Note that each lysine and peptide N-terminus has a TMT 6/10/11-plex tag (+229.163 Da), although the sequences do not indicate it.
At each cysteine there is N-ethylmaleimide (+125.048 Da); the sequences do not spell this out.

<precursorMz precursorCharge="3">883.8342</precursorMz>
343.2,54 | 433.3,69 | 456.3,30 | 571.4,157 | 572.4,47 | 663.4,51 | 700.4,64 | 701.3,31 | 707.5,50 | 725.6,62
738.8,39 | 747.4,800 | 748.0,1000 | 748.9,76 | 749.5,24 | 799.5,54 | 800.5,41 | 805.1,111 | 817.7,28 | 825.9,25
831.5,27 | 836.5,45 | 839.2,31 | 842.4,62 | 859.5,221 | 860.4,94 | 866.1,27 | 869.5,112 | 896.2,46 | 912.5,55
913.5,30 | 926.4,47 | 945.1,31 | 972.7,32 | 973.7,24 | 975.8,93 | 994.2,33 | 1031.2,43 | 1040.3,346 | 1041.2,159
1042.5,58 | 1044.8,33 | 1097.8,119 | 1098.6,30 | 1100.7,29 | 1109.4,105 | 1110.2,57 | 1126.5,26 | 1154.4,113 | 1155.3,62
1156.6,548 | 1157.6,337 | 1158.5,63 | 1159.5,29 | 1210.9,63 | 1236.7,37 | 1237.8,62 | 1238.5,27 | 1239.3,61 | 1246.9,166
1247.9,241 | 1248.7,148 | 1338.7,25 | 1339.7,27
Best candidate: LIDEVIEDTRYTLPVTEGK
Estimated confidence: 0.99
Formula: C113[13C]8H199N25[15N]2O38
Calculated monoisotopic mass: 2648.4678 Da
Bond coverage: 13 of 18
Observed mass: 2648.481 Da
Residues whose order the peaks leave open: T9-R10, Y11-T12, P14-V15, T16-E17, G18-K19
Peak assignments: b1 at 343.2 | y2 at 433.3 | b2 at 456.3 | b3 at 571.4 | b3 13C at 572.4 | y4 at 663.4 | b4 at 700.4 | b4 13C at 701.3 | b10^2 at 707.5 | y11^2 at 747.4 | b5 at 799.5 | y12^2 at 805.1 | y6 at 859.5 | y6 13C at 860.4 | y13^2 at 869.5 | b6 at 912.5 | b6 13C at 913.5 | y7 at 972.7 | y7 13C at 973.7 | y15^2 at 975.8 | b15^2 at 994.2 | y16^2 at 1040.3 | y17^2 at 1097.8 | b17^2 at 1109.4 | y18^2 at 1154.4 | b8 at 1156.6 | b8 13C at 1157.6 | y9 at 1236.7

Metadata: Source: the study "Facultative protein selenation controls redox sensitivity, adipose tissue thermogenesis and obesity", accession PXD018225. The sample was prepared from Mus musculus. Digested with trypsin. The fragmentation method was CID, and the measurements were made on LTQ Orbitrap Velos. MS2 resolution: low (0.5 m/z tolerance).